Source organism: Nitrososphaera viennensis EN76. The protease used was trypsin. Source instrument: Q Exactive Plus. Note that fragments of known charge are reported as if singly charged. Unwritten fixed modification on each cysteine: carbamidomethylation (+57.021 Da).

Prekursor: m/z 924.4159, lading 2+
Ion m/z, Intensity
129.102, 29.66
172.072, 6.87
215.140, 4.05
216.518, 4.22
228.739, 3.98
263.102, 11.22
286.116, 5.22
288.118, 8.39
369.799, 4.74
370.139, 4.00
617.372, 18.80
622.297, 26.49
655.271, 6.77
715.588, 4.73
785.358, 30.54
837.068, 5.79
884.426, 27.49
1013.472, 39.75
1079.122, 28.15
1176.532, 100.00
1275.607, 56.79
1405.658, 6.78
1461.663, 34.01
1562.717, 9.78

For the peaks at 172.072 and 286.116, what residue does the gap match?
Difference 114.044, in line with asparagine (N) (residue mass 114.043).

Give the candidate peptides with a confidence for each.
NGNTGEVYEVYSSLCR - confident

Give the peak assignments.
172.072  b2
286.116  b3
288.118  int(TGE)
370.139  b4-NH3
622.297  y5
655.271  b7-NH3
785.358  y6
884.426  y7
1013.472  y8
1176.532  y9
1275.607  y10
1461.663  y12
1562.717  y13

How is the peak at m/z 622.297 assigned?
mz=622.297; ion=y5; description=the last 5 residues (SSLCR), charge 1+

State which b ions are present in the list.
b2 and b3.